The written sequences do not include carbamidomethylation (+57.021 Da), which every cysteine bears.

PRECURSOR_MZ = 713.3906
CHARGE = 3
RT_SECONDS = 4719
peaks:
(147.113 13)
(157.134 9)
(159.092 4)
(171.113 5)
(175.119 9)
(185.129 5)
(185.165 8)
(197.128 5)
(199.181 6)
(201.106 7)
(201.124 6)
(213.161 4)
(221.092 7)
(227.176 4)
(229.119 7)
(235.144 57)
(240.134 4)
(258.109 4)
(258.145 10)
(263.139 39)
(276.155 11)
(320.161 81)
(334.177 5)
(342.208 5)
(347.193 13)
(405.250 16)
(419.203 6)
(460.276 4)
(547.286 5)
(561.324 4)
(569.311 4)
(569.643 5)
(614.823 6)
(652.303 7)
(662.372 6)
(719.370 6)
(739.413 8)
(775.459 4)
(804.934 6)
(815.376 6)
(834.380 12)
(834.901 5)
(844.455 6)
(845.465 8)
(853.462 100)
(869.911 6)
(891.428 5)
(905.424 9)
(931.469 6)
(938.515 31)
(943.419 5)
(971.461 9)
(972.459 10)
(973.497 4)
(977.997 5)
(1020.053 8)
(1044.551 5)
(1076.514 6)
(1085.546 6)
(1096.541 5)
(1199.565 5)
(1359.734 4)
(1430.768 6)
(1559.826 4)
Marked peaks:
* 147.113 = y1
* 276.155 = y2
* 347.193 = y3
* 460.276 = y4
* 561.324 = y5
* 662.372 = y6
* 775.459 = y7
* 739.413 = y14++
* 804.934 = y15++
* 853.462 = y16++
* 938.515 = y18++
* 1020.053 = y19++
* 263.139 = b2
* 320.161 = b3
* 258.145 = y2-H2O
* 844.455 = y16-H2O++
* 1559.826 = b15-H2O
* 235.144 = a2
* 157.134 = internal LA-CO
* 171.113 = internal GL
* 185.129 = internal LA
* 185.165 = internal VL-CO
* 213.161 = internal VL
* 221.092 = internal YG
* 334.177 = internal YGL
Proposed sequence: VYGLPMSTATRSVLTTLAEK (prob. 99%)
Modified residues: none
Molecular formula: C94H160N24O30S
Monoisotopic mass: 2137.1453 Da
Backbone bonds with an ion: 13 of 19
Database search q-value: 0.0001
Precursor neutral mass: 2137.150 Da
Order not shown by the fragments: S7-V13

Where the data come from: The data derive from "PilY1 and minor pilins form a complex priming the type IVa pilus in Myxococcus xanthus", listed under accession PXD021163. Source organism: Myxococcus xanthus DK 1622. Conditions of this sample: strain: DK1622 derivative. Enzymatic digestion was performed using trypsin. Spectra were acquired on Q Exactive.